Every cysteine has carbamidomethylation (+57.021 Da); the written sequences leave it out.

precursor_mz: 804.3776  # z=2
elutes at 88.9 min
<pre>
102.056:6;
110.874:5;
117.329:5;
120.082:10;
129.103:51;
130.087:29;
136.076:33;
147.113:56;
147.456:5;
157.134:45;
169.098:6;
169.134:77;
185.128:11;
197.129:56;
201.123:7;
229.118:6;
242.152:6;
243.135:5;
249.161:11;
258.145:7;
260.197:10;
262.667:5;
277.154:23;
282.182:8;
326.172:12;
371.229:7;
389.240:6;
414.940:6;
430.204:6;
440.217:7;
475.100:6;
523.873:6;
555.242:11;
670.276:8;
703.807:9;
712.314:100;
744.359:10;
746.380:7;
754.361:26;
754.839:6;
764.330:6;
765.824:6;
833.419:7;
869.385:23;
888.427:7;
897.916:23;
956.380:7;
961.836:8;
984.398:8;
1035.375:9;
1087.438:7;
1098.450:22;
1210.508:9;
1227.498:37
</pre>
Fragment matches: 147.113 y1 | 260.197 y2 | 389.240 y3 | 754.361 y6 | 869.385 y7 | 984.398 y8 | 1098.450 y9 | 1227.498 y10 | 712.314 y12++ | 185.128 b2 | 282.182 b3 | 129.103 y1-H2O | 130.087 y1-NH3 | 371.229 y3-H2O | 703.807 y12-NH3++ | 1087.438 b10-NH3 | 157.134 a2 | 169.098 int AP | 169.134 int PV-CO | 197.129 int PV | 201.123 int VE-CO | 229.118 int VE | 243.135 int EL | 326.172 int PVE | 440.217 int PVEN | 555.242 int PVEND | 102.056 imm. E | 136.076 imm. Y
Putative peptide: IAPVENDN[Deamidated]SYDELK - 0.98
Modified residues: deamidation on N8 | Monoisotopic mass: 1606.7362 Da | Error: +2.7 ppm | Intensity explained: 76% | Protein: Proteasome activator complex subunit 4 (PSME4, Q14997) | Measured neutral mass: 1606.741 Da | Order taken from the database: I1-A2, S9-D11

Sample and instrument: Sample: Homo sapiens. The proteins underwent trypsin digestion. Ions fragmented via HCD.